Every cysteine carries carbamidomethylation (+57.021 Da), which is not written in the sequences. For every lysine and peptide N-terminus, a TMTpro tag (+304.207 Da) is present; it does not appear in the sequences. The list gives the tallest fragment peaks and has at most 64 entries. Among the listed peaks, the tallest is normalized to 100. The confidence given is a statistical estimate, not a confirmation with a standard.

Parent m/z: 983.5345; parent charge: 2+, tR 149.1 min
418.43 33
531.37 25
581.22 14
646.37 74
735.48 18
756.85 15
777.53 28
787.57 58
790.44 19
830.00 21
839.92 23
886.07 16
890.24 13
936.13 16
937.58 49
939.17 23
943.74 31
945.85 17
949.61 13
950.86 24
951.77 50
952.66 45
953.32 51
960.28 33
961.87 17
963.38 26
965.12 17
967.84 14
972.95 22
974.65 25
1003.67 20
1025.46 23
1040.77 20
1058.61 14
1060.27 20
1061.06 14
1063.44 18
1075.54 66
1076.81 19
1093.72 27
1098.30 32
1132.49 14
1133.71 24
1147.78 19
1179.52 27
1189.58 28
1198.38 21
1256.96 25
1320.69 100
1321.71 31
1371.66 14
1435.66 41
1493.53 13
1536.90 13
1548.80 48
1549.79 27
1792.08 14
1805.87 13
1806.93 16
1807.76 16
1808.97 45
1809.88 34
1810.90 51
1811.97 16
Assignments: 418.43 = b_1, 531.37 = b_2, 646.37 = b_3, 777.53 = b_4, 787.57 = y_7, 963.38 = b_6, 974.65 = prec-H2O²⁺, 1003.67 = y_9, 1132.49 = y_10, 1179.52 = b_8, 1189.58 = y_11, 1320.69 = y_12, 1321.71 = y_12 M+1, 1435.66 = y_13, 1536.90 = b_11, 1548.80 = y_14, 1549.79 = y_14 M+1, 1792.08 = b_14
Proposed peptides:
* LLDMGETDLMLAALR: 0.99
PTMs: only the fixed ones
Calculated mass: 1965.0600 Da
Precursor mass error: -2.8 ppm
Share of listed intensity explained: 36%
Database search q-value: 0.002
Species: Homo sapiens

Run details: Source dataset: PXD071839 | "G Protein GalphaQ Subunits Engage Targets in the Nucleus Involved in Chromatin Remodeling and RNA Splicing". The analysed material came from Homo sapiens. Experimental condition: strain: HEK293A; material: cells; extract: streptavidin pulldown of biotinylated proteins; multiplexed conditions: Galphaq(Q209L)-TurboID, Galphaq(wild type)-TurboID, TurboID-CaaX control. The peptides come from proteins digested with trypsin. Tandem mass spectra were obtained on Orbitrap Fusion by means of CID fragmentation. Low-resolution MS/MS; allow 0.5 m/z on fragment masses.